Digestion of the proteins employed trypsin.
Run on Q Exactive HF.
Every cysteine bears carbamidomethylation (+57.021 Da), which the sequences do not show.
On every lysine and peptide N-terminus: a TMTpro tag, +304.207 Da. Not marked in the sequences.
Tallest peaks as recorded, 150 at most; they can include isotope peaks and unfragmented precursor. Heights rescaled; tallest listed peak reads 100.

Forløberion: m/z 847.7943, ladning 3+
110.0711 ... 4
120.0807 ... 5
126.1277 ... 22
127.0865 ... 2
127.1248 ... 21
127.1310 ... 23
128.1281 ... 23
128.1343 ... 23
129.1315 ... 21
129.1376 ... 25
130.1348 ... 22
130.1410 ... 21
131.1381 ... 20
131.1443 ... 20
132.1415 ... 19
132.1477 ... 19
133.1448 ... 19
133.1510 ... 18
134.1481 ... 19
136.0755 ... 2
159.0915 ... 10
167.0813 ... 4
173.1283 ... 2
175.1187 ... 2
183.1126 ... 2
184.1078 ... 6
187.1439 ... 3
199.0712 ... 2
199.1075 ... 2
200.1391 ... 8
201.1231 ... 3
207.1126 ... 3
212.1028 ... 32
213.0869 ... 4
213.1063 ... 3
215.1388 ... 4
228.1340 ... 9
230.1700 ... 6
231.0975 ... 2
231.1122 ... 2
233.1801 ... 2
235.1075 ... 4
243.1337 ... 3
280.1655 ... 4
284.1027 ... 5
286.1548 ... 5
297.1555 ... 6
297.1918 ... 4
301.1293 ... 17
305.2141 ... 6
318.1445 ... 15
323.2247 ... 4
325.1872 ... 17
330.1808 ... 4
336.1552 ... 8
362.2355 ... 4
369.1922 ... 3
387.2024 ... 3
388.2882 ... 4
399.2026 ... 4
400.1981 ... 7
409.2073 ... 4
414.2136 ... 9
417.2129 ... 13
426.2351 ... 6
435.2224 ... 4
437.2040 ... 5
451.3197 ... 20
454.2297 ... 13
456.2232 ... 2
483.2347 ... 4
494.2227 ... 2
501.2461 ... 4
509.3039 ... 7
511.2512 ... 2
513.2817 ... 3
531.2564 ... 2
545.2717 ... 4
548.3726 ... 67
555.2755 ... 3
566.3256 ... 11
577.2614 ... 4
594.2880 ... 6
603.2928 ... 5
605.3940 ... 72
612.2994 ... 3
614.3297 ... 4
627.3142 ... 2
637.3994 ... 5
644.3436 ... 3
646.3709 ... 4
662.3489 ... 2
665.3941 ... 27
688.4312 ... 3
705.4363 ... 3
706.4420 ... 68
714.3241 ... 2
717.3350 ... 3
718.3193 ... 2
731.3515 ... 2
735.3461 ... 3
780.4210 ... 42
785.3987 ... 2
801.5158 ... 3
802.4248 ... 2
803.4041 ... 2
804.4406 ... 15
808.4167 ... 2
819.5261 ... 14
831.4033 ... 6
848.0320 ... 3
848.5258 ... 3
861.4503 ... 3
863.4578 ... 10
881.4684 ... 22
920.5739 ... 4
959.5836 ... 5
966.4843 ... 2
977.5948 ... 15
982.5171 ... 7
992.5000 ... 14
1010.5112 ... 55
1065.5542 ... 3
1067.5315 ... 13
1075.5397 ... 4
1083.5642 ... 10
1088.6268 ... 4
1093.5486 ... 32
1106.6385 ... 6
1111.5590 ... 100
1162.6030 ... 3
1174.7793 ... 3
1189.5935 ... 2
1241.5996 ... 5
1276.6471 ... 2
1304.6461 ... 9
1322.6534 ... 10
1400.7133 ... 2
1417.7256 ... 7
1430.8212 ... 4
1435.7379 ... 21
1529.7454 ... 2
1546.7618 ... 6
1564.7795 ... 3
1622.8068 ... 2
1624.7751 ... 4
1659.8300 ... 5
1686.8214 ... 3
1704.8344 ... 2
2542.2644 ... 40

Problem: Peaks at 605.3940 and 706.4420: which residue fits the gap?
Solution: Gap: 101.0480 | Match: threonine (T) | Residue mass: 101.0477

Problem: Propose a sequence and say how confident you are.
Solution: GFGVDTETPNLEGTLTGPK (confident, 99%)

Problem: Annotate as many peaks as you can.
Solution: 451.3197 [y1], 548.3726 [y2], 605.3940 [y3], 706.4420 [y4], 819.5261 [y5], 920.5739 [y6], 977.5948 [y7], 1106.6385 [y8], 1430.8212 [y11], 362.2355 [b1], 509.3039 [b2], 566.3256 [b3], 665.3941 [b4], 780.4210 [b5], 881.4684 [b6], 1010.5112 [b7], 1111.5590 [b8], 1322.6534 [b10], 1435.7379 [b11], 1564.7795 [b12], 688.4312 [y4-H2O], 801.5158 [y5-H2O], 959.5836 [y7-H2O], 1088.6268 [y8-H2O], 863.4578 [b6-H2O], 992.5000 [b7-H2O], 1093.5486 [b8-H2O], 1304.6461 [b10-H2O], 1417.7256 [b11-H2O], 1546.7618 [b12-H2O], 1704.8344 [b14-H2O], 637.3994 [a4], 982.5171 [a7], 1083.5642 [a8], 184.1078 [internal-PN-CO], 187.1439 [internal-TL-CO], 199.1075 [internal-TP], 200.1391 [internal-NL-CO], 212.1028 [internal-PN], 213.0869 [internal-TE-H2O], 215.1388 [internal-TL], 228.1340 [internal-NL], 231.0975 [internal-TE], 243.1337 [internal-LE], 325.1872 [internal-PNL], 426.2351 [internal-TPNL], 454.2297 [internal-PNLE], 511.2512 [internal-PNLEG], 612.2994 [internal-PNLEGT], 120.0807 [F immonium], 305.2141 [cleaved tag], 126.1277 [tag reporter], 127.1248 [tag reporter], 127.1310 [tag reporter], 128.1281 [tag reporter], 128.1343 [tag reporter], 129.1315 [tag reporter], 129.1376 [tag reporter], 130.1348 [tag reporter], 130.1410 [tag reporter], 131.1381 [tag reporter], 131.1443 [tag reporter], 132.1415 [tag reporter], 132.1477 [tag reporter], 133.1448 [tag reporter], 133.1510 [tag reporter], 134.1481 [tag reporter], 213.1063 [internal-PN isotope]

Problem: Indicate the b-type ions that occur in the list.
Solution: b1, b2, b3, b4, b5, b6, b7, b8, b10, b11 and b12.

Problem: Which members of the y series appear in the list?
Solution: y1, y2, y3, y4, y5, y6, y7, y8 and y11.